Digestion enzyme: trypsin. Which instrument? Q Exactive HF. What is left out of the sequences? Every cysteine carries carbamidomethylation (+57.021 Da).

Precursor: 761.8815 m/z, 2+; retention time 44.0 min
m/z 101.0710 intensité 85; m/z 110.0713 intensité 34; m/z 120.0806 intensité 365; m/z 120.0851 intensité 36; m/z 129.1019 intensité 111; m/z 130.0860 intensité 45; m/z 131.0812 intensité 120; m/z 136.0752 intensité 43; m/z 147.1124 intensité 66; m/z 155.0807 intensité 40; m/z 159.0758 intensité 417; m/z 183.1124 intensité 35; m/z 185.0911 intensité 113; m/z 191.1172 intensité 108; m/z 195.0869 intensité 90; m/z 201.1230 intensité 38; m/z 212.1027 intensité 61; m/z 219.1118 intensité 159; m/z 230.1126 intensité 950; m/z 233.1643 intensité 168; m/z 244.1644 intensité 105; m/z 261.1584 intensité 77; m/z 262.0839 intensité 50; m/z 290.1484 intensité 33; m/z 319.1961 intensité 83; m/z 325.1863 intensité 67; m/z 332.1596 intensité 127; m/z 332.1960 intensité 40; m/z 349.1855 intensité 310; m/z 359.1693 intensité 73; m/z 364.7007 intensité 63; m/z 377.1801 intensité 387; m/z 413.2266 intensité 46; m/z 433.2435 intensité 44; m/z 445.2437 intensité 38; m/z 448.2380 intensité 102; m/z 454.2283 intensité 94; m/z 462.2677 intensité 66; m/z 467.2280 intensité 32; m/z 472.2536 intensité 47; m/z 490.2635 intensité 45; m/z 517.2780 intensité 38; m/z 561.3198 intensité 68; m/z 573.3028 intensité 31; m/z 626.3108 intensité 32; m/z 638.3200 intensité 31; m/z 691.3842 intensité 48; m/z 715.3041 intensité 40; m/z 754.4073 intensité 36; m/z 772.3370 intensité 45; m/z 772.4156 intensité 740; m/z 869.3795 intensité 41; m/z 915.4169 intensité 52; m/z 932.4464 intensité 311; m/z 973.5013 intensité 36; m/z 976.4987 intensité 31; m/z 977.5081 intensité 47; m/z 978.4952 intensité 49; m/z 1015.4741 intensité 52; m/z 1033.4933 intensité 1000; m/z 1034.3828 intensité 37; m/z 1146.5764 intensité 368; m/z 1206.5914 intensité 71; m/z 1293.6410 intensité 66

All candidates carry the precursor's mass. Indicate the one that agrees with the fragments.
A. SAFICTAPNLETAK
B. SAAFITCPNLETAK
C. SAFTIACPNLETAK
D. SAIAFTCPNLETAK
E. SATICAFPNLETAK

Which one? B, SAAFITCPNLETAK.

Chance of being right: 0.99
Peak annotations:
147.1124 → y1
319.1961 → y3
448.2380 → y4
561.3198 → y5
772.4156 → y7
932.4464 → y8
1033.4933 → y9
1146.5764 → y10
1293.6410 → y11
159.0758 → b2
230.1126 → b3
377.1801 → b4
490.2635 → b5
129.1019 → y1-H2O
130.0860 → y1-NH3
201.1230 → y2-NH3
754.4073 → y7-H2O
915.4169 → y8-NH3
1015.4741 → y9-H2O
638.3200 → y11-H2O++
212.1027 → b3-H2O
359.1693 → b4-H2O
472.2536 → b5-H2O
573.3028 → b6-H2O
131.0812 → a2
349.1855 → a4
462.2677 → a5
191.1172 → AF-CO internal
219.1118 → AF internal
233.1643 → FI-CO internal
261.1584 → FI internal
262.0839 → TC internal
290.1484 → AAF internal
325.1863 → PNL internal
332.1960 → AFI internal
433.2435 → AFIT internal
454.2283 → PNLE internal
626.3108 → PNLETA internal
120.0806 → imm. F